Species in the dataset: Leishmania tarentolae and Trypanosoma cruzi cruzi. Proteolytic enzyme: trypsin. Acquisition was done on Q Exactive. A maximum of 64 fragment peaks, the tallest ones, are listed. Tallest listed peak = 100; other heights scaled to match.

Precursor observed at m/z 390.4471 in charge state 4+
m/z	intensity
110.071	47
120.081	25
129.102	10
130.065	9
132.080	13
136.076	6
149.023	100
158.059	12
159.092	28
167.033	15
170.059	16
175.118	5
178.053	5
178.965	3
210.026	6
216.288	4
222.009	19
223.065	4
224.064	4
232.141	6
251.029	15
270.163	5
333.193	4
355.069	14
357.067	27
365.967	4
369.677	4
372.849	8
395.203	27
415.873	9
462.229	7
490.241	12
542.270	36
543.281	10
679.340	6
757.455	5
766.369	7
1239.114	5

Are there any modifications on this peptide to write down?
No.

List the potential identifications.
WKGAHGGVSHFYGR
Estimated confidence: high, 99%
Close rivals: -

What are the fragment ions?
110.07 imm. H
120.08 imm. F
136.08 imm. Y
159.09 imm. W
175.12 y1
232.14 y2
372.85 y10^3
395.20 y3
462.23 b13^3
490.24 y9^2
542.27 y4
679.34 y5
766.37 y6

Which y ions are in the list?
y1, y2, y3, y4, y5, y6, y9 and y10.